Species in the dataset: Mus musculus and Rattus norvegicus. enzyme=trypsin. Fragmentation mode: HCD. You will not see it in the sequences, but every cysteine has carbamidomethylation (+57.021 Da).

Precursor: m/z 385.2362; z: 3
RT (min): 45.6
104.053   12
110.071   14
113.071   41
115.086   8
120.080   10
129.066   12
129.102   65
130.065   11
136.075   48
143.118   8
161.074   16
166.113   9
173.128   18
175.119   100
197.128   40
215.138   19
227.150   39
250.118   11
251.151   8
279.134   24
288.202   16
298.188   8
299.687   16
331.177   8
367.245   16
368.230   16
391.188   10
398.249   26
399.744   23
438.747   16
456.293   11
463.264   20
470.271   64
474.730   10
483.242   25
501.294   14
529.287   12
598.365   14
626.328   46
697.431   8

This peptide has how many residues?
Residue count: 10.

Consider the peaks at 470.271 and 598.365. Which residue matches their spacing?
The gap equals 128.094 and corresponds to lysine (K), which has a residue mass of 128.095.

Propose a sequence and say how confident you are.
EIITVKPTPR, 99%

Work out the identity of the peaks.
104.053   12 unknown
110.071   14 unknown
113.071   41 unknown
115.086   8 unknown
120.080   10 unknown
129.066   12 unknown
129.102   65 unknown
130.065   11 unknown
136.075   48 unknown
143.118   8 unknown
161.074   16 unknown
166.113   9 unknown
173.128   18 unknown
175.119   100 y1
197.128   40 unknown
215.138   19 a2
227.150   39 unknown
250.118   11 unknown
251.151   8 unknown
279.134   24 unknown
288.202   16 unknown
298.188   8 unknown
299.687   16 y5^2+
331.177   8 unknown
367.245   16 unknown
368.230   16 unknown
391.188   10 unknown
398.249   26 unknown
399.744   23 y7^2+
438.747   16 unknown
456.293   11 unknown
463.264   20 unknown
470.271   64 y4
474.730   10 unknown
483.242   25 unknown
501.294   14 unknown
529.287   12 unknown
598.365   14 y5
626.328   46 unknown
697.431   8 y6

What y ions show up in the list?
y1, y4, y5, y6 and y7.

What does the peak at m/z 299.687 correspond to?
The peak at m/z 299.687 belongs to y5^2+, i.e. the last 5 residues (KPTPR), charge 2+.

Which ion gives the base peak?
The peak at m/z 175.119 comes from y1, that is, the last residue (R), charge 1+.